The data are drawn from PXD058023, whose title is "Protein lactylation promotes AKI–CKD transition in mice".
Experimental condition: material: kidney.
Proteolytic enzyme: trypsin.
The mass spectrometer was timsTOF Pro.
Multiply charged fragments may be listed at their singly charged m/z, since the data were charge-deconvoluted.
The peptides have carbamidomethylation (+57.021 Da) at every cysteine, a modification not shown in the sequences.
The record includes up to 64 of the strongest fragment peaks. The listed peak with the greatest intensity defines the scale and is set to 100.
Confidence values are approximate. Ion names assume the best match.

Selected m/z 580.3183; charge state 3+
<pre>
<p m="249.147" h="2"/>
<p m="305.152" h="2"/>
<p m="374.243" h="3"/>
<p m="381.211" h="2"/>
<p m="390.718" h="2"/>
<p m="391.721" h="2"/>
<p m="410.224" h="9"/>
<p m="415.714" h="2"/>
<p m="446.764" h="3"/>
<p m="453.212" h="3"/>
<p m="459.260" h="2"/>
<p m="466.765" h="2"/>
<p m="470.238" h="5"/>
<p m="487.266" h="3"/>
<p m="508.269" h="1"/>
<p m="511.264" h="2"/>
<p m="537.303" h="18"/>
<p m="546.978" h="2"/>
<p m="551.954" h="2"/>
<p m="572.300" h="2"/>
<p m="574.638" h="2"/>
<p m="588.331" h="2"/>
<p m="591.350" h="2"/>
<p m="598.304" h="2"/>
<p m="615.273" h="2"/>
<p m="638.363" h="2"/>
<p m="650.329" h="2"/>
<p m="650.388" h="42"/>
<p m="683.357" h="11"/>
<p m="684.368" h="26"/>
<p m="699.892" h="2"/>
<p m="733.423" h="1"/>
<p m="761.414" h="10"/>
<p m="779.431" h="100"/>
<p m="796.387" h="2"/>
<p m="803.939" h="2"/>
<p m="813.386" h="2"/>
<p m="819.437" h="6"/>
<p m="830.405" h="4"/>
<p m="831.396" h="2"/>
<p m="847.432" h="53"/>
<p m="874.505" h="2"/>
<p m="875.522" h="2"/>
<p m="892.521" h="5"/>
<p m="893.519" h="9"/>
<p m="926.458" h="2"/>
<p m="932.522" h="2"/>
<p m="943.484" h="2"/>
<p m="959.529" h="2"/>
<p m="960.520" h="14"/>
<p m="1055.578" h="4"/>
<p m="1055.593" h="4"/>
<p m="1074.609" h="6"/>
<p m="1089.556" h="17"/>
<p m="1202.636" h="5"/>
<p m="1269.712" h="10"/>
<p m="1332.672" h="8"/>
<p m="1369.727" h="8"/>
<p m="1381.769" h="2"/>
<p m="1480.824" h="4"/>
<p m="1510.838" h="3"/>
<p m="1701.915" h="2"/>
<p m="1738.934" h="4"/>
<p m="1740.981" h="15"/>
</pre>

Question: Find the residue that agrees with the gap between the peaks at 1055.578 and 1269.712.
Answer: The gap is 214.134, which matches lysine (K) with hydroxyisobutyrylation, residue mass 214.132.

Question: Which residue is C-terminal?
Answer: That is lysine (K).

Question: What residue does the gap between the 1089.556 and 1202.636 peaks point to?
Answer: The observed gap, 113.080, agrees with the residue mass of leucine or isoleucine (L/I), 113.084.

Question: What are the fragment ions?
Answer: y3 +VQK (374.24), y4 +Y (537.30), y5 +I (650.39), y6 +E (779.43), y7 +I (892.52), y7(2+) (446.76), y8 +Y (1055.58), y9 +K(hib) (1269.71), y11 +LQ (1510.84), b4 (470.24), b5 +K(hib) (684.37), b6 +Y (847.43), b7 +I (960.52), b8 +E (1089.56), b9 +I (1202.64), b10(2+) +Y (683.36), y6-H2O (761.41), y6-H2O(2+) (381.21), y7-H2O (874.51), y12-H2O(2+) (803.94), b4-NH3 (453.21), b6-NH3 (830.41), b7-NH3 (943.48), a6 (819.44), a7 (932.52), p-NH3(3+) (574.64), p (1738.93)

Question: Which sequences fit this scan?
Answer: NNLQK(hib)YIEIYVQK (confidence 90%)

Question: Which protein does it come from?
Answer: Clathrin heavy chain 1 (Cltc, Q68FD5), residues 794 to 806 (other genes whose proteins hold it: 1).

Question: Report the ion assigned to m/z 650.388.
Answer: m/z 650.388 is assigned as y5, that is, the last 5 residues (IYVQK), charge 1+.

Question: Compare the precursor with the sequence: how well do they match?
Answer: Using the theoretical m/z of 580.3173, one obtains an error of +1.7 ppm.